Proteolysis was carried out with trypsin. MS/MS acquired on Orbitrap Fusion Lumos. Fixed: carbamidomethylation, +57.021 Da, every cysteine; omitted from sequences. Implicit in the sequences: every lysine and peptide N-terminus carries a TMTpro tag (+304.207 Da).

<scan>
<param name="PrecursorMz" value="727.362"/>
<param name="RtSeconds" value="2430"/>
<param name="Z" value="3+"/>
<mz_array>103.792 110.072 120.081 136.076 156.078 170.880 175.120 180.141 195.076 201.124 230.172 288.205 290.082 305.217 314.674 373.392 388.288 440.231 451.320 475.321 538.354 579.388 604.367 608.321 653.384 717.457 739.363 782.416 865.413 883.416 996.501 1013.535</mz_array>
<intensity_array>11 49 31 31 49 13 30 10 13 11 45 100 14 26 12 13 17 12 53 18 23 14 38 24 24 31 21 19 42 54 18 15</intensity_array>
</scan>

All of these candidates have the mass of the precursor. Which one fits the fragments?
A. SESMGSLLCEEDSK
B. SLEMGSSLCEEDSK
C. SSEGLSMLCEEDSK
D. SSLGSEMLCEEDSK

Best fit: A

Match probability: 0.99
Fragment matches: [(883.416, "b(6)"), (451.320, "y(1)"), (865.413, "b(6)-18"), (305.217, "whole tag"), (608.321, "b(3)"), (653.384, "y(3)"), (538.354, "y(2)"), (739.363, "b(4)"), (782.416, "y(4)"), (996.501, "b(7)")]